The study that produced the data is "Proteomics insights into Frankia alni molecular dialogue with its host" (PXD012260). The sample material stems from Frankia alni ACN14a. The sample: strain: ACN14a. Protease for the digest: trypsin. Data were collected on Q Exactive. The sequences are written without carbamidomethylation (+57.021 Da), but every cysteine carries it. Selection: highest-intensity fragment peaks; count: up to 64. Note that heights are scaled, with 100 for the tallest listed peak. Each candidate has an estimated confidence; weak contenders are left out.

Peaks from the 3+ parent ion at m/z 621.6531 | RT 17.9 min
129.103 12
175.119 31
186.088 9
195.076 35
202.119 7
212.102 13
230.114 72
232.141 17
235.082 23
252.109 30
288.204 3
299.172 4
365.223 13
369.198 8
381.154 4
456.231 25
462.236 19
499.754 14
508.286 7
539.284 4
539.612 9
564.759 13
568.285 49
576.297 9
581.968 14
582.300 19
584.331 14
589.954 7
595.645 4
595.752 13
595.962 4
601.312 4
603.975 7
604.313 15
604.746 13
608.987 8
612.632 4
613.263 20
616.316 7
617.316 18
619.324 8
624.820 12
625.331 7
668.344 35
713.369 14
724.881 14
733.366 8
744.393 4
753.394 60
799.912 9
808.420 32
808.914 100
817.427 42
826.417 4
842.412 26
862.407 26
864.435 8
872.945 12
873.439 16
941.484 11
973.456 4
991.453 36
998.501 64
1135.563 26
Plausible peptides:
1. TQQGLSLHGVEEKSHGR (99%)
Mods: none; Chemical formula: C77H127N27O27; Error: -1.1 ppm; Bond coverage: 15 of 16; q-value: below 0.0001; Protein match: Transcriptional regulator (DNA-binding protein) (FRAAL5240, Q0RF75); Location: 21-37; Residues the ladder does not order: T1-Q2
Assignments: y1 +R at 175.119 | y2 +G at 232.141 | y3 +H at 369.198 | y4 +S at 456.231 | y5 +K at 584.331 | y6 +E at 713.369 | y7 +E at 842.412 | y8 +V at 941.484 | y9 +G at 998.501 | y9^2 at 499.754 | y10 +H at 1135.563 | y10^2 at 568.285 | y11^2 +L at 624.820 | y12^2 +S at 668.344 | y13^2 +L at 724.881 | y14^2 +G at 753.394 | y15^2 +Q at 817.427 | b2 +TQ at 230.114 | y8-H2O^2 at 462.236 | y11-NH3^2 at 616.316 | y14-H2O^2 at 744.393 | y15-H2O^2 at 808.420 | y15-NH3^2 at 808.914 | y16-NH3^2 at 872.945 | b2-H2O at 212.102 | a2 at 202.119 | internal QG at 186.088 | internal QGL at 299.172